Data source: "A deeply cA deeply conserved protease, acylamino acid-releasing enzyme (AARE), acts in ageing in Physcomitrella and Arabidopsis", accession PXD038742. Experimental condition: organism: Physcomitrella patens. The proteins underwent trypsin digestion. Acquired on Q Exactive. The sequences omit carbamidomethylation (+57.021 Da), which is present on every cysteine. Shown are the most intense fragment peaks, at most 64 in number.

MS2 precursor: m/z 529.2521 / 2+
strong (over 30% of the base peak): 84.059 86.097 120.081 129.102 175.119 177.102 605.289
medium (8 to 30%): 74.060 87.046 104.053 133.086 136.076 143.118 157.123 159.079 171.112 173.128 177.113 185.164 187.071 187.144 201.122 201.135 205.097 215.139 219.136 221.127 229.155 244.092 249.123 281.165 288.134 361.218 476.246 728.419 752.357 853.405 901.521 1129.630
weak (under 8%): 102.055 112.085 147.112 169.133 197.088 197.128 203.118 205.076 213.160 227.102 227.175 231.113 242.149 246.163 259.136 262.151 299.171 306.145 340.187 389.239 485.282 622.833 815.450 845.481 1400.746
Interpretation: GFTFEDVSR
Certainty: 99%
PTMs: none | Precursor error: +1.9 ppm | Bond coverage: 7 of 8 | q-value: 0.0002 | Neutral mass: 1056.490 Da
Peaks accounted for: imm. T at 74.060 | imm. E at 102.055 | imm. F at 120.081 | y1+ at 175.119 | a2+ at 177.102 | b2+ at 205.097 | y2+ at 262.151 | b3-H2O+ at 288.134 | b3+ at 306.145 | y3+ at 361.218 | y4+ at 476.246 | y5+ at 605.289 | y6+ at 752.357 | y7+ at 853.405